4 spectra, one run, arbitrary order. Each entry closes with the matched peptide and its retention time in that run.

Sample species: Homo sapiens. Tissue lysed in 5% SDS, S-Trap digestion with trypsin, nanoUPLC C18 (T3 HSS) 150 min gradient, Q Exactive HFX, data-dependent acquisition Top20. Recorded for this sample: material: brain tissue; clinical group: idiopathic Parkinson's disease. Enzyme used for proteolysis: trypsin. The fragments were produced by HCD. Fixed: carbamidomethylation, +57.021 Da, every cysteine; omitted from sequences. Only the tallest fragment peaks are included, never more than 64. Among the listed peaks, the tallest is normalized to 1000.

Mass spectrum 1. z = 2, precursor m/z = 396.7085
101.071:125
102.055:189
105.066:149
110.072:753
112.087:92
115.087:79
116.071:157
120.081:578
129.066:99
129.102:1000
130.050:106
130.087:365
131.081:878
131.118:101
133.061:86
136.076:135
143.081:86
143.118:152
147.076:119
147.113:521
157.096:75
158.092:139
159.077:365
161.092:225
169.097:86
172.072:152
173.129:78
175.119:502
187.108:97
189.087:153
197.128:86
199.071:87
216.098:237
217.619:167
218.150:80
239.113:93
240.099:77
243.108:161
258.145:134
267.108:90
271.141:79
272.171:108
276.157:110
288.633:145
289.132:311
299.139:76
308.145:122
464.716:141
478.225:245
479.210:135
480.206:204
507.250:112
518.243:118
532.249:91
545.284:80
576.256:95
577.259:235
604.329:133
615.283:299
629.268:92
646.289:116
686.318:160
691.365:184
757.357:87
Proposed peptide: TSNTLEK
Certainty: 0.95
Ions assigned: y1-H2O+ 129.102 | y1+ 147.113 | y1-NH3+ 130.087 | a2+ 161.092 | imm. E 102.055 | y6+ 691.365 | b2+ 189.087 | y2-H2O+ 258.145 | y5+ 604.329 | y2+ 276.157
Eluted at 16.7 min

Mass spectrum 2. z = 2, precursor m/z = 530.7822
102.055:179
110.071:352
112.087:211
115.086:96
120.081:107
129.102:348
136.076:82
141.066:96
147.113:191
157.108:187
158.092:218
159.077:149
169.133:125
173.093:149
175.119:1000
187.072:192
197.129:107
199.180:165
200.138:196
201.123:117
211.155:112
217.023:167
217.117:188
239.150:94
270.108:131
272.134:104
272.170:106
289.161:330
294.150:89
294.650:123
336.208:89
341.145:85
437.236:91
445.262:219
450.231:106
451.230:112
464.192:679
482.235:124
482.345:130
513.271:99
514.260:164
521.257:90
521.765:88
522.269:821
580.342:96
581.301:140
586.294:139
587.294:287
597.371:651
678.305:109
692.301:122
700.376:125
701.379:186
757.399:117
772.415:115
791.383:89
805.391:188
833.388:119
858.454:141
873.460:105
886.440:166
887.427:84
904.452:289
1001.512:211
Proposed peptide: RVILDCER
Certainty: 0.99
Ions assigned: y1+ 175.119 | precursor-NH3++ 522.269 | y3+ 464.192 | b5+ 597.371 | y7+ 904.452 | y1-NH3+ 158.092 | imm. R-NH3 112.087 | y6+ 805.391 | y1-H2O+ 157.108 | imm. E 102.055 | b7+ 886.440 | a7+ 858.454 | b4+ 482.345 | y5+ 692.301 | b6+ 757.399 | b5-NH3+ 580.342 | b2-NH3+ 239.150 | y7-NH3+ 887.427
Eluted at 39.5 min

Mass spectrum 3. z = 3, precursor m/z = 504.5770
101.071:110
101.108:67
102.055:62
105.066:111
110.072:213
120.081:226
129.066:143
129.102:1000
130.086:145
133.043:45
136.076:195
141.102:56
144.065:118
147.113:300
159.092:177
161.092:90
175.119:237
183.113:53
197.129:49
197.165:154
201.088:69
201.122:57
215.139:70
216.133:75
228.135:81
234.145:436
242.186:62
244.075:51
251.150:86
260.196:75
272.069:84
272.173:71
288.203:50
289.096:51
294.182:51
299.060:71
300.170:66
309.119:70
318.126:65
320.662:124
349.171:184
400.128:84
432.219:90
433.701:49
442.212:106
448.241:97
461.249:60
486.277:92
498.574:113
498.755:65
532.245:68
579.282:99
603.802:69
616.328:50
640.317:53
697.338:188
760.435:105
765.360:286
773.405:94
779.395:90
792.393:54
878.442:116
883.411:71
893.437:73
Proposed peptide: QCQVLWGHAAADR
Certainty: 0.99
Ions assigned: y1+ 175.119 | imm. H 110.072 | y7+ 697.338 | y7++ 349.171 | imm. W 159.092 | y6++ 320.662 | precursor-H2O+++ 498.574 | a1+ 101.071 | y8++ 442.212 | y4+ 432.219 | b2-NH3+ 272.069 | b3-NH3+ 400.128 | y8+ 883.411 | y11-NH3++ 603.802 | b9-NH3++ 532.245 | y9++ 498.755 | y6+ 640.317 | b2+ 289.096 | y8-NH3++ 433.701 | imm. C(cam) 133.043
Looks chimeric with: KIWMVDSK (2+, m/z 503.77): y1+ 147.113 | y2+ 234.145 | b2+ 242.186 | y4+ 448.241 | y5+ 579.282 | y6+ 765.360 | b6+ 773.405 | y7+ 878.442
Eluted at 71.0 min

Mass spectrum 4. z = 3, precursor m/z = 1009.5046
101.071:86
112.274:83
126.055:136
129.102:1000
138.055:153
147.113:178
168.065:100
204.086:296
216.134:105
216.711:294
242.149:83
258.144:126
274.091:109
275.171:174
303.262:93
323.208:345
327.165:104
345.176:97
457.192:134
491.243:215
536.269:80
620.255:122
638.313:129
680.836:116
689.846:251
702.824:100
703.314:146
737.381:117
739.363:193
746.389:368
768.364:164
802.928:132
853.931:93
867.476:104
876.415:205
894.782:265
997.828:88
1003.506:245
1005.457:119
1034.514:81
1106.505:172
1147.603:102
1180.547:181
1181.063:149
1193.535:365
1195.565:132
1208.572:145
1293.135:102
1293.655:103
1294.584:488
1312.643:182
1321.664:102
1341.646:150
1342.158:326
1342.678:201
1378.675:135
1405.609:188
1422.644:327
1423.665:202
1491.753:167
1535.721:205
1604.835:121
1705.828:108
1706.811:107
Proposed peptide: ESKPPKPADEEIGIIQTSTEHTFSEQK
Certainty: 0.99
Ions assigned: y1-H2O+ 129.102 | y11+ 1294.584 | b14++ 746.389 | y10+ 1193.535 | KPP internal 323.208 | y12+ 1422.644 | y24++ M+1 1342.158 | b13++ 689.846 | precursor-H2O+++ 1003.506 | y4+ 491.243 | y13+ 1535.721 | y7+ 876.415 | y6+ 739.363 | y12-NH3+ 1405.609 | y21++ 1180.547 | y1+ 147.113 | y2+ 275.171 | y9+ 1106.505 | b14+ 1491.753 | y13++ 768.364 | y24++ 1341.646 | y12-NH3++ 703.314 | b11+ 1208.572 | b13+ 1378.675 | b15++ 802.928 | y5+ 638.313 | y2-NH3+ 258.144 | b15+ 1604.835 | y8+ 1005.457 | b14-H2O++ 737.381 | b13-H2O++ 680.836 | y15+ 1705.828 | SK internal 216.134 | b3-H2O+ 327.165 | a12+ 1293.655 | y23++ 1293.135 | b12+ 1321.664 | y12-H2O++ 702.824 | b3+ 345.176 | imm. Q 101.071 | IQ internal 242.149
Eluted at 109.9 min